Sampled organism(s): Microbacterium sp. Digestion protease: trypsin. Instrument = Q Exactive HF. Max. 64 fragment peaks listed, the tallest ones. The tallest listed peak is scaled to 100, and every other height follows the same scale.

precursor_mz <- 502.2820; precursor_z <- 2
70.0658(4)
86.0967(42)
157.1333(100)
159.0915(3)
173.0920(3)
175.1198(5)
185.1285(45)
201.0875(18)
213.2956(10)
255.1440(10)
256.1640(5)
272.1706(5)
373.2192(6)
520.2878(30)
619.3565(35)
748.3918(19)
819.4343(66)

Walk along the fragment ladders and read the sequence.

Precursor: m/z 502.2820; charge: 2+; neutral mass: 1002.549 Da.

y ions in order from the C-terminus, measured from water plus a proton (19.018):
y1 175.1198: +156.1020 = R
y2 272.1706: +97.0508 = P
y3 373.2192: +101.0486 = T
y4 520.2878: +147.0686 = F
y5 619.3565: +99.0687 = V
y6 748.3918: +129.0353 = E
y7 819.4343: +71.0425 = A
Last y -> MH+ (whole peptide): 184.12 = a mass that would fit A + L/I

From a start of one proton (1.007), the b ions read from the N-terminal end:
b2 185.1285: +184.1212 = a mass that would fit A + L/I
b3 256.1640: +71.0355 = A

Result: (184.1212 Da)AEVFTPR, incomplete where a mass is shown.

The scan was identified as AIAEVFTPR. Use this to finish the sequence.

AI accounts for the 184.1212 gap (calc. 184.121).
Whole peptide: calculated 1002.550 Da, measured 1002.549.

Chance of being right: 0.99
Assigned peaks: imm P at 70.0658, imm L/I at 86.0967, a2 at 157.1333, internal AE-CO at 173.0920, y1 at 175.1198, b2 at 185.1285, internal AE at 201.0875, y2-NH3 at 255.1440, b3 at 256.1640, y2 at 272.1706, y3 at 373.2192, y4 at 520.2878, y5 at 619.3565, y6 at 748.3918, y7 at 819.4343